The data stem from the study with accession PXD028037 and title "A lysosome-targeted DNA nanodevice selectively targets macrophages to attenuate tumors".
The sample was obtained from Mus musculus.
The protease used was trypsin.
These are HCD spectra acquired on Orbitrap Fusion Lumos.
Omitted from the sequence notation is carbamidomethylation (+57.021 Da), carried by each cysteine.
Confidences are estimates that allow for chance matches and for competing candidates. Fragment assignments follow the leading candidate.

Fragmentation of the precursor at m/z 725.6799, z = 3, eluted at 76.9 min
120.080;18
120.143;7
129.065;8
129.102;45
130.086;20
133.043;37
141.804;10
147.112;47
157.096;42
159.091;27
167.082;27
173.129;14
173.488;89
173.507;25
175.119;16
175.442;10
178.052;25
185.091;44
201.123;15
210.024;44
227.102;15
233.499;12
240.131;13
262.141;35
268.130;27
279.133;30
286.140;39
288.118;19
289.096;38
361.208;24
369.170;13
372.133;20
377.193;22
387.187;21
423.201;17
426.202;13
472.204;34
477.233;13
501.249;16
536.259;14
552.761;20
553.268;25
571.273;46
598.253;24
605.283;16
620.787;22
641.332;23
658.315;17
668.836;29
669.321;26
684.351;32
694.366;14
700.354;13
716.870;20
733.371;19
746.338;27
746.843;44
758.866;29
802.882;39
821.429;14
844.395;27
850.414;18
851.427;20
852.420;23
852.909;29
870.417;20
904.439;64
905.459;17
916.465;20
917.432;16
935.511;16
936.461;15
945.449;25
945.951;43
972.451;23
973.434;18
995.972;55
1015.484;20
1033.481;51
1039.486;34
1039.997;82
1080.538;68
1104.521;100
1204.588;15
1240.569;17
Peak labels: 129.102 = y1-H2O; 130.086 = y1-NH3; 133.043 = C(cam) immonium; 147.112 = y1; 157.096 = a2; 167.082 = b2-H2O; 185.091 = b2; 262.141 = y2; 268.130 = b3-H2O; 286.140 = b3; 288.118 = int. TGE; 289.096 = int. CQ; 361.208 = y3; 387.187 = int. TGEV; 472.204 = b5; 501.249 = int. VICQ; 552.761 = y10 2+; 553.268 = b6-H2O; 571.273 = b6; 605.283 = y5; 684.351 = b7; 733.371 = y6; 746.338 = y13 2+; 746.843 = y13 2+ M+1; 802.882 = y14 2+; 844.395 = b8; 850.414 = b16 2+; 852.420 = y15 2+; 904.439 = y8; 936.461 = y17-H2O 2+; 945.449 = y17 2+; 945.951 = y17 2+ M+1; 972.451 = b9; 995.972 = y18 2+; 1015.484 = y9-H2O; 1033.481 = y9; 1039.486 = y19 2+; 1039.997 = y19 2+ M+1; 1104.521 = y10
Peptide candidates: {"PSTGEVICQVAEGNKEDVDK": 0.99}
Monoisotopic mass: 2174.0161 Da
Precursor mass error: +0.8 ppm
Protein: Aldehyde dehydrogenase, mitochondrial (Aldh2, P47738)
Protein positions: 61-80
Organism: Mus musculus
Observed mass: 2174.018 Da
Peptide ends: one end was not made by the enzyme
Order taken from the database: G4-E5, G13-N14